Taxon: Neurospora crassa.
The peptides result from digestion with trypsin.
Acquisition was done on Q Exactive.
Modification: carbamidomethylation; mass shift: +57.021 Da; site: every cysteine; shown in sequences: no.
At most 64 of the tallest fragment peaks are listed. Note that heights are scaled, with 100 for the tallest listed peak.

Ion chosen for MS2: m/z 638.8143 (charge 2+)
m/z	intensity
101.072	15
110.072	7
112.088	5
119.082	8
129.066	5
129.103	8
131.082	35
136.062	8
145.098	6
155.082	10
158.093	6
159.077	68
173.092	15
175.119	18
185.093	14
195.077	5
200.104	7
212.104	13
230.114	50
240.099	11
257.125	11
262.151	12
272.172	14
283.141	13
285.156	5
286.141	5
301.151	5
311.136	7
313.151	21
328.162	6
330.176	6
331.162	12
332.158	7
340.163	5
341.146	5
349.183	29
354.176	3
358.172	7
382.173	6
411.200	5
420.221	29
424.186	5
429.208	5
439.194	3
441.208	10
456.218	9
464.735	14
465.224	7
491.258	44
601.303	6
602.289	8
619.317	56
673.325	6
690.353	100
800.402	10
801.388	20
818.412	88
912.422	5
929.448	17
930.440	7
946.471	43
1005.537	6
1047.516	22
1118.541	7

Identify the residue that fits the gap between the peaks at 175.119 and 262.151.
Subtraction gives 87.032, which matches the residue mass of serine (S) (87.032).

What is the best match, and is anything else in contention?
SAATQQAQAASSR
Match probability: 99%

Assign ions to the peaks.
101.072  immonium Q
112.088  immonium R-NH3
131.082  a2
145.098  int. AT-CO
155.082  int. AT-H2O
158.093  y1-NH3
159.077  b2
173.092  int. AT
175.119  y1
200.104  int. QA
212.104  b3-H2O
230.114  b3
257.125  int. QQ
262.151  y2
283.141  int. ATQ-H2O
301.151  int. ATQ
313.151  b4-H2O
328.162  int. QQA
331.162  b4
332.158  y3-NH3
340.163  int. TQQ-H2O
349.183  y3
358.172  int. TQQ
420.221  y4
429.208  int. ATQQ
441.208  b5-H2O
456.218  int. QQAQ
464.735  y9-H2O++
465.224  y9-NH3++
491.258  y5
601.303  y6-H2O
602.289  y6-NH3
619.317  y6
673.325  y7-NH3
690.353  y7
800.402  y8-H2O
801.388  y8-NH3
818.412  y8
929.448  y9-NH3
946.471  y9
1047.516  y10

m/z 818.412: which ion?
Ion y8 is the peak at m/z 818.412: the last 8 residues (QAQAASSR), charge 1+.

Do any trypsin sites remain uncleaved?
No missed cleavages.

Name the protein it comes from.
Rho GTPase activator (NCU00553, Q7SF96), residues 436 to 448.